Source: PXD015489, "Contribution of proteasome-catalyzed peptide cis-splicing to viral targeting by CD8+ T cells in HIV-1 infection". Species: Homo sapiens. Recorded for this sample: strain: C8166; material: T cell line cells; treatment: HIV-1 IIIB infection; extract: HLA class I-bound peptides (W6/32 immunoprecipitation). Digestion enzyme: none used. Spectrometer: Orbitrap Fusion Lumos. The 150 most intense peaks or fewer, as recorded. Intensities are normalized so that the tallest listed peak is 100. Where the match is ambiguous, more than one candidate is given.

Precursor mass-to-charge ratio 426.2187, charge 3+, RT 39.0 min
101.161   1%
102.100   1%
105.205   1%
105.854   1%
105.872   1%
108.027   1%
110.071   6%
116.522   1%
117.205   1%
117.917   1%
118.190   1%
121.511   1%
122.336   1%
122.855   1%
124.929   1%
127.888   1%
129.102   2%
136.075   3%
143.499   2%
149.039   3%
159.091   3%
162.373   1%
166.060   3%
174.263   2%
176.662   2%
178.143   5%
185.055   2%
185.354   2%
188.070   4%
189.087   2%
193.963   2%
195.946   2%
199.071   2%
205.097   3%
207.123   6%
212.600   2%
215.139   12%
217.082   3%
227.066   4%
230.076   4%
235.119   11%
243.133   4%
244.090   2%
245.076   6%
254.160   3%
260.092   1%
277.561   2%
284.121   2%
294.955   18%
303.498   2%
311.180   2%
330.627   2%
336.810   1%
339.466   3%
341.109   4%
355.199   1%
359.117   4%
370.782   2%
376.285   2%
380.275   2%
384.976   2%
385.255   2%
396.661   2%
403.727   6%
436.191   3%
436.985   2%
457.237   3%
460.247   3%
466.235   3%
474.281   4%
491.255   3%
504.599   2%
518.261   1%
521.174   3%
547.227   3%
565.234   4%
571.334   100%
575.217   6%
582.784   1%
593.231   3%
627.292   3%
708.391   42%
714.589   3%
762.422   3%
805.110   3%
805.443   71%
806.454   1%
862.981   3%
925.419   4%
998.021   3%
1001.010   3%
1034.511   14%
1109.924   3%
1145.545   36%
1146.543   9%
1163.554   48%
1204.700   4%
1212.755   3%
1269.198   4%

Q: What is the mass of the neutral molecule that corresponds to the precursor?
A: 1275.634 Da = 3 × (m/z − 1.00728).

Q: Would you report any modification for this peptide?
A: No, none to report.

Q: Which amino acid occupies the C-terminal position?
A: That is tryptophan (W).

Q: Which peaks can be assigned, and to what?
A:
205.10  y_1 +W
474.28  y_3 +RL
571.33  y_4 +P
708.39  y_5 +H
805.44  y_6 +P
460.25  y_7++ +N
1034.51  y_8 +D
1163.55  y_9 +E
243.13  b_2 +IE
1145.55  y_9-H2O
215.14  a_2
207.12  internal PH-CO
217.08  internal ED-CO
227.07  internal ED-H2O
230.08  internal DN
235.12  internal PH
245.08  internal ED
254.16  internal PR
341.11  internal EDN-H2O
359.12  internal EDN
110.07  immonium H
159.09  immonium W
806.45  y_6 M+1
1146.54  y_9-H2O M+1

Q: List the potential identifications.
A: IEDNPHPRLW (confidence 99%)

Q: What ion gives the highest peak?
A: m/z 571.334: y_4, the last 4 residues (PRLW), charge 1+.

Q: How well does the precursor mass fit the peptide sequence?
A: Compared with the calculated m/z (426.2193), the error amounts to -1.4 ppm.

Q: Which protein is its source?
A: WD repeat-containing protein 35 (WDR35, Q9P2L0), residues 690 to 699.